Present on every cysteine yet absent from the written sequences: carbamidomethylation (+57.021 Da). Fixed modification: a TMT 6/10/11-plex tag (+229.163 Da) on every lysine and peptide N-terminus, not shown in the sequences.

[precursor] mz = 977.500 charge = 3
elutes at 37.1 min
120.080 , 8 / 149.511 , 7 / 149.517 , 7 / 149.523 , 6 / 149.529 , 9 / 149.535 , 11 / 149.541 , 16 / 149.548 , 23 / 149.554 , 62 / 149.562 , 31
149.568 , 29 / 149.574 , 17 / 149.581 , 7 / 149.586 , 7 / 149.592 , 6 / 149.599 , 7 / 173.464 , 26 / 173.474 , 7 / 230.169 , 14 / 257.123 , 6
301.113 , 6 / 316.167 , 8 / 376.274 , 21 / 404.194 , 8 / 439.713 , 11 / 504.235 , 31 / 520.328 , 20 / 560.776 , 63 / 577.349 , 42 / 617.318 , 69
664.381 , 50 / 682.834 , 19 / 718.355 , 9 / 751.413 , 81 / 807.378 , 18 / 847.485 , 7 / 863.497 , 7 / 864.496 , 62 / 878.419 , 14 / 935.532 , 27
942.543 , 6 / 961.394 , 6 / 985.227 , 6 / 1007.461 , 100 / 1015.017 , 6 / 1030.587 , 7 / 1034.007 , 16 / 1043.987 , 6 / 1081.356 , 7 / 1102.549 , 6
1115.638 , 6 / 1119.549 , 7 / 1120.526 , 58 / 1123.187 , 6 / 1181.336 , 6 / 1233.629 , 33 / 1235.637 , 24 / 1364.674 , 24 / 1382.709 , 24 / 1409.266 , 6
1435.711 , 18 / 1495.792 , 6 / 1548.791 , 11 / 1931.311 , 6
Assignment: FNSNDAELLMALFDGQALSSGGSK
Match confidence: 99%
Mods: only the fixed ones; Formula: C122[13C]8H206N30[15N]2O42S; Intensity explained: 48%; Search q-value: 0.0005; From protein: Adenylate cyclase (CTHT_0056850, G0SCD7); Location: 1482-1505; Order not shown by the fragments: F1-D5, D14-Q16, G22-S23
Peak identities: 1007.461 -> b_7+, 751.413 -> y_6+, 864.496 -> y_7+, 664.381 -> y_5+, 577.349 -> y_4+, 1233.629 -> b_9+, 935.532 -> y_8+, 1382.709 -> y_12+, 1235.637 -> y_11+, 1364.674 -> b_10+, 376.274 -> y_1+, 520.328 -> y_3+, 1435.711 -> b_11+, 807.378 -> b_5+, 230.169 -> whole tag, 878.419 -> b_6+, 1548.791 -> b_12+, 316.167 -> internal LMA, 120.080 -> immonium F, 257.123 -> internal GQA, 1495.792 -> y_13+, 301.113 -> internal NDA

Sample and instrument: organism=Thermochaetoides thermophila. The sample: strain: CGMCC 3.17990; material: mycelium; medium: CCM medium; time: 3 days growth; temperature: 30, 50 and 55 °C mixed in one TMT set; fraction: 11. The enzyme used for digestion was trypsin. Run on Q Exactive Plus, fragmented with HCD.